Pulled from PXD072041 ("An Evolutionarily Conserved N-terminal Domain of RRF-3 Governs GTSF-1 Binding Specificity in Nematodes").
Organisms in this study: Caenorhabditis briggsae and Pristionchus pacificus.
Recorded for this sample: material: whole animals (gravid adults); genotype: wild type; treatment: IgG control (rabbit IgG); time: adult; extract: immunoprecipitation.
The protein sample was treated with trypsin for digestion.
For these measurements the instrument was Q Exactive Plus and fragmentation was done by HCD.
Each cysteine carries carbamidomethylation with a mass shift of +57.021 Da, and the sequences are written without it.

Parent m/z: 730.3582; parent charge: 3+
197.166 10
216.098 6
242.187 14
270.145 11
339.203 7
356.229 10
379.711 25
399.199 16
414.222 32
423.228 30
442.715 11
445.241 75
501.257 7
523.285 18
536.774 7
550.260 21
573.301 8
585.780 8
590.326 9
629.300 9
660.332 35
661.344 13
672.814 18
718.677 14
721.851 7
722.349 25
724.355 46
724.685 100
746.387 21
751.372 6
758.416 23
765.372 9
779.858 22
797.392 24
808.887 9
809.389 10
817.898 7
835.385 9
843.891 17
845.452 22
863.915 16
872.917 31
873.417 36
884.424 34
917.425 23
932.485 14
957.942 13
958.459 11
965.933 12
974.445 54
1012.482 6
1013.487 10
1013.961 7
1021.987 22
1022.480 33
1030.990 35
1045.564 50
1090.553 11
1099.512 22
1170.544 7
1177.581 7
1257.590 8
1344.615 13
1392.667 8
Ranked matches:
  KINFQDVSSASQSHSQP(ox)GQK, 0.70
Identified fragments: 216.098 is int SQ, 242.187 is b2, 339.203 is b3-NH3, 356.229 is b3, 399.199 is y7^2, 414.222 is b7-H2O^2, 423.228 is b7^2, 442.715 is y8^2, 445.241 is y4, 501.257 is b9-H2O^2, 536.774 is b10-H2O^2, 550.260 is y10^2, 573.301 is y5, 585.780 is y11^2, 629.300 is y12^2, 660.332 is y6, 672.814 is y13^2, 722.349 is y14^2, 724.355 is prec-H2O^3, 724.685 is prec-NH3^3, 746.387 is b6, 765.372 is b14^2, 779.858 is y15^2, 797.392 is y7, 808.887 is b15^2, 809.389 is b15^2 isotope, 843.891 is y16^2, 845.452 is b7, 863.915 is b16-H2O^2, 872.917 is b16^2, 873.417 is b16^2 isotope, 884.424 is y8, 917.425 is y17^2, 932.485 is b8, 965.933 is y18-NH3^2, 974.445 is y18^2, 1012.482 is y9, 1021.987 is b19^2, 1022.480 is y19-NH3^2, 1030.990 is y19^2, 1090.553 is b10, 1099.512 is y10, 1170.544 is y11, 1177.581 is b11, 1257.590 is y12, 1344.615 is y13, 1392.667 is b13